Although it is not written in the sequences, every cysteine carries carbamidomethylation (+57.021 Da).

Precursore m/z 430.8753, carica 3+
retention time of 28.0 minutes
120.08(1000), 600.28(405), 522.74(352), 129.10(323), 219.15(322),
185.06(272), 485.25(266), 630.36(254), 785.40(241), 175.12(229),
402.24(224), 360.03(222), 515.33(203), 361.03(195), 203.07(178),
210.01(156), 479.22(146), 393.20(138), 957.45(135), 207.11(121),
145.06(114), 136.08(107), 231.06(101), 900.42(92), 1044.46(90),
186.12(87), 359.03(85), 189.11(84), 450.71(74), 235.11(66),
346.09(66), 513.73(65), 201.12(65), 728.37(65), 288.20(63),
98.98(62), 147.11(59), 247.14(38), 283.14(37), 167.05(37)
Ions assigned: 175.12 (y1), 485.25 (y3), 600.28 (y4), 728.37 (y5), 785.40 (y6), 393.20 (y6++), 900.42 (y7), 450.71 (y7++), 479.22 (y8++), 522.74 (y9++), 247.14 (b2), 513.73 (y9-H2O++), 219.15 (a2), 145.06 (internal-SG), 186.12 (internal-GK), 207.11 (internal-FS-CO), 235.11 (internal-FS), 120.08 (imm F), 136.08 (imm Y)
Suggested sequence: VFSGDGKDFYR
P(correct): 99%
Error: +0.0 ppm
Matched intensity: 57%
Cleavages seen: 8 of 10
Protein's organism: Homo sapiens
Order taken from the database: V1-F2, F9-Y10
Looks chimeric with: DDDLNLR (2+, m/z 430.71): 231.06 (b2), 288.20 (y2), 346.09 (b3), 402.24 (y3), 515.33 (y4), 630.36 (y5)

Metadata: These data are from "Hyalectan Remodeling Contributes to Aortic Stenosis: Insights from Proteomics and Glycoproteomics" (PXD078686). In terms of species, the sample is from Homo sapiens. Sample conditions: material: aortic valve leaflet; extract: 4 M guanidine hydrochloride extract (core matrisome), deglycosylated. The enzyme used for digestion was trypsin. The measurements used Q Exactive HF as the mass spectrometer and HCD for fragmentation.